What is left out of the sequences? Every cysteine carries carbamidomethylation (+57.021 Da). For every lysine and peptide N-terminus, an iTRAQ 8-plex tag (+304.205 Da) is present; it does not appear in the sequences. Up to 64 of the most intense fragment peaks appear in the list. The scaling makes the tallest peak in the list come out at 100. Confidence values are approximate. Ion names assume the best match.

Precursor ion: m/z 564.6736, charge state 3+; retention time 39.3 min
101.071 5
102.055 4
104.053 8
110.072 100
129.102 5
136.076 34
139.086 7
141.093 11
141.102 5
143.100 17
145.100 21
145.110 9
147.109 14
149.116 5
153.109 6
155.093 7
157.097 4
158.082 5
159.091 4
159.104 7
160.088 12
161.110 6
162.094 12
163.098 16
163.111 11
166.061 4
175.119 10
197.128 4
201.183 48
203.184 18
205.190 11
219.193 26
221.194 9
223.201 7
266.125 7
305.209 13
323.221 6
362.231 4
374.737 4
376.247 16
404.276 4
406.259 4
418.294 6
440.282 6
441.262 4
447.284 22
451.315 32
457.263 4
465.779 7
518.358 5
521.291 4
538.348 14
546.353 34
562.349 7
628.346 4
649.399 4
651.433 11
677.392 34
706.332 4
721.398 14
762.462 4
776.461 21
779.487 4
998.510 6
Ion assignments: 451.315: y(1); 538.348: y(2); 651.433: y(3); 779.487: y(4); 376.247: b(1); 447.284: b(2); 546.353: b(3); 677.392: b(4); 776.461: b(5); 457.263: b(6)++; 521.291: b(7)++; 762.462: y(4)-NH3; 518.358: a(3); 649.399: a(4); 266.125: HQ internal; 101.071: imm Q; 104.053: imm M; 110.072: imm H; 305.209: tag ion
Call: AAVMVHQLSK
Posterior probability: 99%
Modifications: only the fixed ones; Elemental formula: C61[13C]14H130N20[15N]2O19S; Calculated mass: 1691.0014 Da; Bonds covered: 9 of 9; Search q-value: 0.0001; Protein match: Catenin beta-1 (CTNNB1, P35222); Taxon: Homo sapiens

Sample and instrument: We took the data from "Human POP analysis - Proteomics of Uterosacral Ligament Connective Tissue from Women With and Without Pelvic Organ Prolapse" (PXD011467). The sample material stems from Homo sapiens. Sample conditions: material: uterosacral ligament connective tissue. Proteins were digested with trypsin. MS used: Q Exactive.